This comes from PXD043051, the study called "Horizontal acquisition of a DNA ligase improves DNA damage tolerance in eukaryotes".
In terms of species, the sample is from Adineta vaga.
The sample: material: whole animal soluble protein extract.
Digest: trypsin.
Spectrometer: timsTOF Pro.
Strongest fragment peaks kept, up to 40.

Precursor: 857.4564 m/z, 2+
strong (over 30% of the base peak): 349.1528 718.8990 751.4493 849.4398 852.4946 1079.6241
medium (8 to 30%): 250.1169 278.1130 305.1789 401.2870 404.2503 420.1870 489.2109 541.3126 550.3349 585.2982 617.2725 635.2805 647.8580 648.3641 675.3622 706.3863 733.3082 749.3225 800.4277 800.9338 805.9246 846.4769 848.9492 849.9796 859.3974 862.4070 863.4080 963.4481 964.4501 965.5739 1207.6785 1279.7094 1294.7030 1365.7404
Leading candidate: NYAASQNITPLHVASK
Conf.: 99%
Mass error: +8.0 ppm
Share of listed intensity explained: 72%
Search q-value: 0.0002
Precursor neutral mass: 1712.898 Da
Residues whose order the peaks leave open: P10-L11, A14-K16
Fragment ions: [(250.1169, "a2"), (278.1130, "b2"), (305.1789, "y3"), (349.1528, "b3"), (404.2503, "y4"), (420.1870, "b4"), (489.2109, "b5-H2O"), (541.3126, "y5"), (617.2725, "b6-H2O"), (635.2805, "b6"), (647.8580, "y12^2"), (648.3641, "y12^2 isotope"), (718.8990, "y14^2"), (749.3225, "b7"), (751.4493, "y7"), (800.4277, "y15^2"), (848.9492, "parent-NH3^2"), (852.4946, "y8"), (862.4070, "b8"), (963.4481, "b9"), (964.4501, "b9 isotope"), (965.5739, "y9"), (1079.6241, "y10"), (1207.6785, "y11"), (1294.7030, "y12"), (1365.7404, "y13")]